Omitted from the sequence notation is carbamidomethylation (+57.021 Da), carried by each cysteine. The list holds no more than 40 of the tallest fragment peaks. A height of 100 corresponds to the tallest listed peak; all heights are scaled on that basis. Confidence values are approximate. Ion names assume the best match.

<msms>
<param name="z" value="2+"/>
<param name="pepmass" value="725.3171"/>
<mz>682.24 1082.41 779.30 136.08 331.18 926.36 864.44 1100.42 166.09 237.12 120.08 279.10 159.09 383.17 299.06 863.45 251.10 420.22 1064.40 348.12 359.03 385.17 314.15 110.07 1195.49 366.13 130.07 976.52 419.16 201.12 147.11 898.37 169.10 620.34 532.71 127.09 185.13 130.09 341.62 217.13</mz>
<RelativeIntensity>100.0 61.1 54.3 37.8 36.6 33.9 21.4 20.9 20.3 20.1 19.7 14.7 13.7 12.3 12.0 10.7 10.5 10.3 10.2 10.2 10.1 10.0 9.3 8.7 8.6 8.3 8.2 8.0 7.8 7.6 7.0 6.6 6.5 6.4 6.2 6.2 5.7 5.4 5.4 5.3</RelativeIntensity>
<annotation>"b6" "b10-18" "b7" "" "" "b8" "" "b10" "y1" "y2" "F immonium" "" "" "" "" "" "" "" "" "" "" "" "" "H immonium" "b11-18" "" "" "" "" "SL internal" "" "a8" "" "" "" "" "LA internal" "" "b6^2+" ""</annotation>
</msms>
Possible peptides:
- HADDNEPFSSLAF, 0.99
Modified residues: none | Theoretical neutral mass: 1448.6208 Da | Explained intensity: 55% | Backbone bonds with an ion: 6 of 12 | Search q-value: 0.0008 | Observed mass: 1448.620 Da | Cleavage: one end was not made by the enzyme | Residues the ladder does not order: H1-E6

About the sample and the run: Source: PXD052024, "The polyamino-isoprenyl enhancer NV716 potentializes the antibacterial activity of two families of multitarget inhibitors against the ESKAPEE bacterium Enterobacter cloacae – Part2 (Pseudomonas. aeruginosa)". Biological source: Pseudomonas aeruginosa BWHPSA046. Conditions of this sample: strain: PAO1; material: total cell lysate; extract: streptavidin enrichment of desthiobiotin-clicked proteins. Enzyme: trypsin. Measurements were performed with Q Exactive Plus as the instrument. These are deconvoluted peaks, so an ion of higher charge, the precursor included, can appear at its 1+ m/z.